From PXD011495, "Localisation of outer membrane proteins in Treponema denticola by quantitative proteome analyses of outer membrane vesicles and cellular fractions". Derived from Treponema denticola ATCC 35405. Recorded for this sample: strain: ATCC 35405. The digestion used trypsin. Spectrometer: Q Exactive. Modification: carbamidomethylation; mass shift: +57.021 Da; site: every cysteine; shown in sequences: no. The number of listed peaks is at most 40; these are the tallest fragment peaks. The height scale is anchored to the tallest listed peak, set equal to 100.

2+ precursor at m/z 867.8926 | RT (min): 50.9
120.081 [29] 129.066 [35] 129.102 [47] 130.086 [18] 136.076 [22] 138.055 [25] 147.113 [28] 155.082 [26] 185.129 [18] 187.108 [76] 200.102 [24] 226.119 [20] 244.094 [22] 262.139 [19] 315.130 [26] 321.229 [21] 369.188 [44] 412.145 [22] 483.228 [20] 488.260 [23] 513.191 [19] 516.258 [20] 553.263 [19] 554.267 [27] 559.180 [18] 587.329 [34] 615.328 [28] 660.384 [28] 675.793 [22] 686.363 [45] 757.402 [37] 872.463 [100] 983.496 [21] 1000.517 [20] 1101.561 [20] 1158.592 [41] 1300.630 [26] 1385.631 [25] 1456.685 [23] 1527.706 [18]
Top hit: AGADDM[+15.9949]GTQPDRFVAAP (confidence 99%)
Chemical formula: C72H111N21O27S; Calculated mass: 1733.7679 Da; Error: +1.6 ppm; Intensity explained: 60%; Bond coverage: 9 of 16; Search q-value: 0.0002; Measured neutral mass: 1733.771 Da; Order not fixed by the main ion series: A1-G2, D5-M6, P10-D11, R12-A15, A16-P17
Explained peaks:
- y2, 187.11
- y6, 660.38
- y8, 872.46
- y9, 1000.52
- y10, 1101.56
- y11, 1158.59
- b2, 129.07
- b3, 200.10
- b4, 315.13
- y7-H2O, 757.40
- y9-NH3, 983.50
- b5-H2O, 412.15
- b6-CH4SO, 513.19
- b6-H2O, 559.18
- int QP, 226.12
- int GAD, 244.09
- int PDR, 369.19
- int PDRF, 516.26
- int PDRFV, 615.33
- int PDRFVA, 686.36
- imm. F, 120.08